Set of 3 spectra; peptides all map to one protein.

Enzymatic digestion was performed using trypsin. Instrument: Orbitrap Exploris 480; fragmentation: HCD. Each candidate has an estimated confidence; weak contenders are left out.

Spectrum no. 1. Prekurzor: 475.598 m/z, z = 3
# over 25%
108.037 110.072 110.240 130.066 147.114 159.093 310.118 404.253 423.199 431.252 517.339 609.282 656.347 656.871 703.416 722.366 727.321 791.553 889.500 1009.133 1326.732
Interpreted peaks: imm. H 110.07, y1 147.11, imm. W 159.09, internal-GDH 310.12, y4 404.25, b4 423.20, y5 517.34, y11²⁺ 656.35, y6 703.42, b6 722.37, y7 889.50
Possible peptides: {"IGDHIWWISGLK": "99%"}

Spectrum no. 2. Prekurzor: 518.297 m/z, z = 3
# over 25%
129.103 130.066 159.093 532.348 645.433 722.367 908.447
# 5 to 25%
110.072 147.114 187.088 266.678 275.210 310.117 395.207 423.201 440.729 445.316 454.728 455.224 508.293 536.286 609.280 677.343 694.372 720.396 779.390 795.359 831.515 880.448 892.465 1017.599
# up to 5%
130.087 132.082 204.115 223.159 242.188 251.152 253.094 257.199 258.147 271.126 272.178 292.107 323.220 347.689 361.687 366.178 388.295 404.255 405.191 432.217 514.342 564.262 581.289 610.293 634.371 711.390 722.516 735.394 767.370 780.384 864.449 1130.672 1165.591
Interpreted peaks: imm. H 110.07, y1-H2O 129.10, y1-NH3 130.09, y1 147.11, imm. W 159.09, y4²⁺ 223.16, internal-LK 242.19, internal-HI 251.15, internal-DH 253.09, y2-H2O 257.20, a3 258.15, y5²⁺ 266.68, y2 275.21, internal-GDH 310.12, y6²⁺ 323.22, b6²⁺ 361.69, internal-DHI 366.18, y3 388.30, a4 395.21, b4-H2O 405.19, b4 423.20, y4 445.32, b7²⁺ 454.73, a5 508.29, y5-H2O 514.34, y5 532.35, b5 536.29, y10²⁺ 634.37, y6 645.43, a6 694.37, y12-H2O²⁺ 711.39, y12²⁺ 720.40, b6 722.37, y7 831.52, a7 880.45, b7 908.45, y8 1017.60, y9 1130.67, b10 1165.59
Possible peptides: {"IGDHIWWISGLKK": "99%"}

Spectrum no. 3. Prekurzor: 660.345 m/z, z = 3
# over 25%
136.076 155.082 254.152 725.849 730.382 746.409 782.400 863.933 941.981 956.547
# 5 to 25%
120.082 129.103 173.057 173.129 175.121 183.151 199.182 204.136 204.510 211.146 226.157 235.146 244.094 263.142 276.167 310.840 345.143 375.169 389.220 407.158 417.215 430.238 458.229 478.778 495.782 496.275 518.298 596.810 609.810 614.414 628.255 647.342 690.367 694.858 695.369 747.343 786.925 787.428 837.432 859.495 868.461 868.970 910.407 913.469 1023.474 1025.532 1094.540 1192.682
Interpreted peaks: imm. Y 136.08, y1 175.12, a2 235.15, b2 263.14, y2 276.17, internal-PNY 375.17, y8²⁺ 478.78, y4 518.30, y5 647.34, y6 746.41, b7 747.34, y7 859.50, b8 910.41, y8 956.55, b9 1023.47
Possible peptides: {"VYGDTPNYLPLVELETR": "99%"}

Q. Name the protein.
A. NAD-dependent epimerase (C3Y92_03590, A0A4P6HGZ1, Solidesulfovibrio carbinolicus).

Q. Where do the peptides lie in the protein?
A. VYGDTPNYLPLVELETR (138-154), IGDHIWWISGLK (311-322), IGDHIWWISGLKK (311-323).

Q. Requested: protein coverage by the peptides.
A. 30 of 355 residues; coverage 8%.